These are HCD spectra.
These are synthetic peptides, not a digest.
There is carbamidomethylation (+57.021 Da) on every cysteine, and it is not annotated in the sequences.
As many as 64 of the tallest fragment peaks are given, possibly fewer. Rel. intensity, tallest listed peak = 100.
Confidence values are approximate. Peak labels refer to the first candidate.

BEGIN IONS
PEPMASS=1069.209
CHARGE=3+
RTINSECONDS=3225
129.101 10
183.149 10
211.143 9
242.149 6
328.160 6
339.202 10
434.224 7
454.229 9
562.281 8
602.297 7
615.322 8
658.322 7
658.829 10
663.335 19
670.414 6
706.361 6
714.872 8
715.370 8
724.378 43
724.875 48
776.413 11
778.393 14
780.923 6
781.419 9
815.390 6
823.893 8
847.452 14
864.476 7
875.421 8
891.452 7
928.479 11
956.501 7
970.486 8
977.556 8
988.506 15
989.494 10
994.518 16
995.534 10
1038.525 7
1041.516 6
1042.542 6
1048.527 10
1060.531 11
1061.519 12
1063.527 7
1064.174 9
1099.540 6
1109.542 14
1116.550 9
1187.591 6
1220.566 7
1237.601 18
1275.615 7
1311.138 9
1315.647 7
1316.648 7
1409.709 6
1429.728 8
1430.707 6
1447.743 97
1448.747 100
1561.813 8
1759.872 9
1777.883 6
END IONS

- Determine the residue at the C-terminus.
  Lysine, written K.

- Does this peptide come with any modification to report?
  No modifications to list.

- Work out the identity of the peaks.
  129.101 is y1-H2O | 183.149 is int. IP-CO | 211.143 is int. IP | 242.149 is int. IQ | 328.160 is int. QAQ | 339.202 is int. PIQ | 434.224 is y4 | 454.229 is int. PIQD | 562.281 is y5 | 602.297 is b5 | 658.322 is b11(2+) | 658.829 is b11(2+) iso1 | 663.335 is y6 | 706.361 is b12-NH3(2+) | 714.872 is b12(2+) | 715.370 is y13-H2O(2+) | 724.378 is y13(2+) | 724.875 is y13(2+) iso1 | 776.413 is y7 | 780.923 is y14(2+) | 781.419 is y14(2+) iso1 | 847.452 is y8 | 875.421 is b7 | 928.479 is b16(2+) | 970.486 is b8-H2O | 988.506 is b8 | 994.518 is y9 | 1063.527 is p-NH3(3+) | 1099.540 is b9-NH3 | 1109.542 is y10 | 1116.550 is b9 | 1187.591 is b10 | 1220.566 is y11-NH3 | 1237.601 is y11 | 1315.647 is b11 | 1316.648 is b11 iso1 | 1429.728 is y13-H2O | 1430.707 is y13-NH3 | 1447.743 is y13 | 1448.747 is y13 iso1 | 1759.872 is y16-H2O | 1777.883 is y16

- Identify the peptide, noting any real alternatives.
  1. EMKVNCLIQAQLGCIPIQDFALTQDTAK [0.99]